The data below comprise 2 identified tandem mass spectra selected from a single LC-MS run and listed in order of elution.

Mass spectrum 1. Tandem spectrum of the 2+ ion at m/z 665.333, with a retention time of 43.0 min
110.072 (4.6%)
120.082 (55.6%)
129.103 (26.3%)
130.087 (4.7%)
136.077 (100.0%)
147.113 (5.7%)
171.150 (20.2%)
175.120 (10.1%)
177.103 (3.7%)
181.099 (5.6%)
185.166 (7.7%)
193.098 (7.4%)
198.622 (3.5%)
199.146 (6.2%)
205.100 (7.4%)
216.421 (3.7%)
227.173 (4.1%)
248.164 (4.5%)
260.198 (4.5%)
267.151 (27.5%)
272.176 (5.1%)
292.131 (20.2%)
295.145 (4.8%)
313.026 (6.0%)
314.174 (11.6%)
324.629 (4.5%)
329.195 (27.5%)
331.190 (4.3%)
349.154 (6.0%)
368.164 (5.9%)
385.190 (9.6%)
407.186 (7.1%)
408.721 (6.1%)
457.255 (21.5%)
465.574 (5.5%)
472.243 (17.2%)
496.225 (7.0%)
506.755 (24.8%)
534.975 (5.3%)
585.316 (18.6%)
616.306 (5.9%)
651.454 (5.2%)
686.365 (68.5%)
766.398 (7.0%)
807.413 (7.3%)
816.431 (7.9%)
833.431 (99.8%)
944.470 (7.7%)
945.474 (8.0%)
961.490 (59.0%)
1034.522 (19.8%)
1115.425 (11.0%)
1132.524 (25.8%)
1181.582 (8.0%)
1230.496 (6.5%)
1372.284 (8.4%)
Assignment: FGYQFTQQGPR picked at isotope +1
Posterior probability: 90%
Marked peaks: 120.082 -> immonium F, 136.077 -> immonium Y, 175.120 -> y1, 177.103 -> a2, 205.100 -> b2, 272.176 -> y2, 292.131 -> int YQ, 329.195 -> y3, 349.154 -> int GYQ, 368.164 -> b3, 457.255 -> y4, 472.243 -> y8-H2O++, 496.225 -> b4, 585.316 -> y5, 686.365 -> y6, 833.431 -> y7, 944.470 -> y8-NH3, 945.474 -> y8-NH3 M+1, 961.490 -> y8, 1181.582 -> y10

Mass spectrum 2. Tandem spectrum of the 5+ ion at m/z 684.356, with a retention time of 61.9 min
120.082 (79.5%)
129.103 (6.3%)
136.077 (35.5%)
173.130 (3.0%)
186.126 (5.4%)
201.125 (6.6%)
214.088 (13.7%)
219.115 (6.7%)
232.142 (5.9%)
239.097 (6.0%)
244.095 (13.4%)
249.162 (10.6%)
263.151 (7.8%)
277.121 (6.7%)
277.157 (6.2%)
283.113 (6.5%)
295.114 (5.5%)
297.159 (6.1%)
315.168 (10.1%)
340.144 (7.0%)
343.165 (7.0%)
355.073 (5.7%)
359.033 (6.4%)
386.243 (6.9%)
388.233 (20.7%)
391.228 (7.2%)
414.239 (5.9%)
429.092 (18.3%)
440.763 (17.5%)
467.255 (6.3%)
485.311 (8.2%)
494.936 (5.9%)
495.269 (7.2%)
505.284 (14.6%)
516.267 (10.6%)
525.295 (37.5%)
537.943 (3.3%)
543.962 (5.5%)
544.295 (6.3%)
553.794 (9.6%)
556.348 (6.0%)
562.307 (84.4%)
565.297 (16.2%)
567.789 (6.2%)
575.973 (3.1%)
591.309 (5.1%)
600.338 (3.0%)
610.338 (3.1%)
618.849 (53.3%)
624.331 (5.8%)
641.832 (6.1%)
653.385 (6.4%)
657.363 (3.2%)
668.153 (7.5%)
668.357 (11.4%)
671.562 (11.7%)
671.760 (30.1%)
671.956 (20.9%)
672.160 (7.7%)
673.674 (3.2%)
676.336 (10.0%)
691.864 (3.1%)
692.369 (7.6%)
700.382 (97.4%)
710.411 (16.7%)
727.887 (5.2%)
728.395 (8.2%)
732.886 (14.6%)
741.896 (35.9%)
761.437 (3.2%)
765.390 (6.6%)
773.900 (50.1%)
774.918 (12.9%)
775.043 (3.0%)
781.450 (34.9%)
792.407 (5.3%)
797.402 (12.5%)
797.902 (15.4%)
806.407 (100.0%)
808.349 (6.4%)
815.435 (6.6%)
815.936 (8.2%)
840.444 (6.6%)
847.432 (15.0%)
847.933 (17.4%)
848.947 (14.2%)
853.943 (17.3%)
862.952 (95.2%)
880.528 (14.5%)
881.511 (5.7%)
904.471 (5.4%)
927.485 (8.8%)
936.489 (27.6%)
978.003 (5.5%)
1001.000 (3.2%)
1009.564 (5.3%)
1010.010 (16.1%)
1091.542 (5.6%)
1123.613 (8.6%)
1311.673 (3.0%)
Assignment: VTNVKDGTTHQTSLELFM[Oxidation]YLNEVAGKHGVGR
Posterior probability: 99%
Marked peaks: 120.082 -> immonium F, 136.077 -> immonium Y, 173.130 -> a2, 186.126 -> int GK, 201.125 -> b2, 232.142 -> y2, 244.095 -> int NE, 249.162 -> int YL-CO, 263.151 -> y5++, 277.157 -> int YL, 295.114 -> int FM[Oxidation], 297.159 -> b3-H2O, 315.168 -> b3, 343.165 -> int NEV, 386.243 -> a4, 388.233 -> y4, 391.228 -> y8++, 414.239 -> b4, 440.763 -> y9++, 467.255 -> y13+++, 505.284 -> y10++, 516.267 -> y14+++, 525.295 -> y5, 537.943 -> b15+++, 553.794 -> y11-NH3++, 562.307 -> y11++, 565.297 -> y15+++, 591.309 -> b11++, 610.338 -> y12-NH3++, 618.849 -> y12++, 641.832 -> b12++, 653.385 -> y6, 657.363 -> b6, 673.674 -> b18+++, 676.336 -> b13-H2O++, 691.864 -> y13-NH3++, 700.382 -> y13++, 710.411 -> y7, 732.886 -> b14-H2O++, 741.896 -> b14++, 765.390 -> y14-NH3++, 773.900 -> y14++, 781.450 -> y8, 797.402 -> b15-H2O++, 797.902 -> b15-NH3++, 806.407 -> b15++, 815.435 -> b8, 847.432 -> y15++, 847.933 -> y15++ M+1, 853.943 -> b16-H2O++, 862.952 -> b16++, 880.528 -> y9, 927.485 -> b17-H2O++, 936.489 -> b17++, 1001.000 -> b18-H2O++, 1009.564 -> y10, 1010.010 -> b18++, 1091.542 -> b19++, 1123.613 -> y11

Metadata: The sample comes from Homo sapiens. Digestion enzyme: trypsin. MS2 fragmentation method: HCD.